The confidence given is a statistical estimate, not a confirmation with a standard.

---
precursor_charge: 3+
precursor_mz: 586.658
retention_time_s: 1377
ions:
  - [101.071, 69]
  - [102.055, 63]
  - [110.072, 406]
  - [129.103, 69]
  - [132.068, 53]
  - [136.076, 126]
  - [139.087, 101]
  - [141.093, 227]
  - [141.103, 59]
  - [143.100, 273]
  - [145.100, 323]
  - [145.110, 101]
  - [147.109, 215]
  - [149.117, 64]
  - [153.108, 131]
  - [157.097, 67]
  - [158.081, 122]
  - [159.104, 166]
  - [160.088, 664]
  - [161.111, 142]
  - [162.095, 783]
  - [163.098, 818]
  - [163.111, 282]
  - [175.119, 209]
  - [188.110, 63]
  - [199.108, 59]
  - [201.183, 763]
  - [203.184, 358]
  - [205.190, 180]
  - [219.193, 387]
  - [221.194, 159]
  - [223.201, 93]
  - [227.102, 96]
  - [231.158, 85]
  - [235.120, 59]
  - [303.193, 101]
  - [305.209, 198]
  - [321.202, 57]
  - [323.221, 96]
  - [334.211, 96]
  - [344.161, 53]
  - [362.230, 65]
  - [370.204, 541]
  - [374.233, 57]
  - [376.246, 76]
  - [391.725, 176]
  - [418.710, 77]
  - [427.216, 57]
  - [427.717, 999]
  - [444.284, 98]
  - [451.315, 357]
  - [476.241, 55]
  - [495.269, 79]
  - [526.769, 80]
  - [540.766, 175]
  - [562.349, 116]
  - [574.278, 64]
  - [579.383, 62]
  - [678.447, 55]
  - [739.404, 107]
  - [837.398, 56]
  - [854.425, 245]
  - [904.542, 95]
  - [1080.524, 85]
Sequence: [+304.2054]-RYDDPEVQK[+304.2054], 99%
Chemical formula: C63[13C]14H124N20[15N]2O24; Monoisotopic mass: 1756.9569 Da; Cleavages seen: 7 of 8; From protein: Stress-70 protein, mitochondrial (HSPA9, P38646); Position in protein: 127-135; Organism: Homo sapiens; Precursor neutral mass: 1756.952 Da
Assignments: 451.315 -> y1, 579.383 -> y2, 678.447 -> y3, 904.542 -> y5, 231.158 -> b1^2+, 739.404 -> b3, 370.204 -> b3^2+, 854.425 -> b4, 427.717 -> b4^2+, 476.241 -> b5^2+, 1080.524 -> b6, 540.766 -> b6^2+, 562.349 -> y2-17, 837.398 -> b4-17, 418.710 -> b4-18^2+, 101.071 -> immonium Q, 102.055 -> immonium E, 136.076 -> immonium Y

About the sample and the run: The sample material stems from Homo sapiens. Conditions of this sample: material: uterosacral ligament connective tissue. Proteolysis: trypsin. These spectra were measured on Q Exactive.